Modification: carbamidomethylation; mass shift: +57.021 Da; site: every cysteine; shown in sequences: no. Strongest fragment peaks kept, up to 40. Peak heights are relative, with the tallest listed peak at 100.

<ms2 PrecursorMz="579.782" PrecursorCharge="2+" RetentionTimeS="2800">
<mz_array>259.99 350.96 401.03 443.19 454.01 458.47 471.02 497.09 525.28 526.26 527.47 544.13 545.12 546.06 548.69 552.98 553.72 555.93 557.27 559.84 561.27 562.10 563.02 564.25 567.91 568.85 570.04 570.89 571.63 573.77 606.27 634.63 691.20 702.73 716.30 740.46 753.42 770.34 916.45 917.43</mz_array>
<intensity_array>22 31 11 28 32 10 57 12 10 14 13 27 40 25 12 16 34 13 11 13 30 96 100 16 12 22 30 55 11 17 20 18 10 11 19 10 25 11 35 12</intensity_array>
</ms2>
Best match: LEYFYGPGGR
Est. probability: 0.90
Explained intensity: 21%; Bonds covered: 4 of 9
Assigned peaks:
mz,ion
443.19,y5+
606.27,y6+ +Y
753.42,y7+ +F
916.45,y8+ +Y
716.30,b5+
525.28,a4+
570.89,p-H2O++
917.43,y8+ M+1

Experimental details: The digestion used trypsin. The method of fragmentation was CID. Low-resolution MS/MS; allow 0.5 m/z on fragment masses.